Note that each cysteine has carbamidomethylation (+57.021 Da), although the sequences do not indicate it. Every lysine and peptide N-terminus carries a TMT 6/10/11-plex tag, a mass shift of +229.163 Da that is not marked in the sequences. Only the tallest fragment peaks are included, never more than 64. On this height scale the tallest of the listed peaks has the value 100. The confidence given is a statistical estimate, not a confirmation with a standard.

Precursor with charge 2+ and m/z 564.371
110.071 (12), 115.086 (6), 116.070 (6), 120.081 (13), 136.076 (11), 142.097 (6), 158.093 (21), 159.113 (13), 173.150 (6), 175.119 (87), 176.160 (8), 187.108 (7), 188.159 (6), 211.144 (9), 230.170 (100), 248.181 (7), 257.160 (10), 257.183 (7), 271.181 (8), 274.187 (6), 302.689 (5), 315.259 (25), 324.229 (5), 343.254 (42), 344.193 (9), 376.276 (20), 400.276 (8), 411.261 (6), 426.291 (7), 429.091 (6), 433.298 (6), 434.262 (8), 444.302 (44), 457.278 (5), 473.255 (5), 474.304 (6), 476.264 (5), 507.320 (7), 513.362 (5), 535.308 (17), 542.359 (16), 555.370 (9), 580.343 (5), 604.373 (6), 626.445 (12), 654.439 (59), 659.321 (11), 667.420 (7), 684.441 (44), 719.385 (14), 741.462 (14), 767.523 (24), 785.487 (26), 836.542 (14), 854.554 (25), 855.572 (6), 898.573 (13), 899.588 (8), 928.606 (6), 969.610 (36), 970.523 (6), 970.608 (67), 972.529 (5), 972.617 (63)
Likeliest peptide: LTPLLSVR
Confidence: 0.99
Mods: only the fixed ones; Theoretical neutral mass: 1126.7277 Da; Share of listed intensity explained: 58%; Protein's organism: Rattus norvegicus; Residues whose order the peaks leave open: P3-L4
Explained peaks:
ion	m/z
y1	175.12
y2	274.19
y4	474.30
y6	684.44
y7	785.49
b1	343.25
b2	444.30
b4	654.44
b5	767.52
b6	854.55
y1-NH3	158.09
y2-NH3	257.16
y3-NH3	344.19
y4-NH3	457.28
y6-NH3	667.42
b2-H2O	426.29
b6-H2O	836.54
a1	315.26
a3	513.36
a4	626.45
parent-H2O^2	555.37
int SV-CO	159.11
int SV	187.11
int PL	211.14
int PLL	324.23
int PLLS	411.26
intact tag	230.17

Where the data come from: The sample is from Rattus norvegicus. The sample: strain: INS-1E; material: cell lysate; medium: Krebs-Ringer bicarbonate HEPES buffer; multiplexed conditions: high glucose 16.7 mM and low glucose 2.5 mM at 5, 30 and 60 min. The protein sample was treated with trypsin for digestion. Spectra were acquired on LTQ Orbitrap Elite.